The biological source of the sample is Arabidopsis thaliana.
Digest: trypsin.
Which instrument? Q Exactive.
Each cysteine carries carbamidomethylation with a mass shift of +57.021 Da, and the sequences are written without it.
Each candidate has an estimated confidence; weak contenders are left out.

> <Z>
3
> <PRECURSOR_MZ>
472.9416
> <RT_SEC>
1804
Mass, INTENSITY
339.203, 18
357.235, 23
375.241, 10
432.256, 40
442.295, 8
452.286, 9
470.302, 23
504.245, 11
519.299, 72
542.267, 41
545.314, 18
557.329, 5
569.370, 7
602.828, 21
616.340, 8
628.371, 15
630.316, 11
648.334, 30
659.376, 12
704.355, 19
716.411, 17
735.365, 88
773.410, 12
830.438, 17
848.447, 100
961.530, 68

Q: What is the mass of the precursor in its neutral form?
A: M = (m/z − 1.00728) × 3 = 1415.803 Da.

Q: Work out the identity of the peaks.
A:
375.241	y3
432.256	y4
519.299	y5
648.334	y6
735.365	y7
848.447	y8
961.530	y9
545.314	y10^2+
602.828	y11^2+
659.376	y12^2+
569.370	b5
630.316	y6-H2O
830.438	y8-H2O
470.302	int(LDKL)

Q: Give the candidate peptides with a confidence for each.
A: VLDKLLSESGLSR
Estimated probability: 0.99
Lower-ranked matches: n/a

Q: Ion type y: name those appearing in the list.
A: y3, y4, y5, y6, y7, y8, y9, y10, y11 and y12.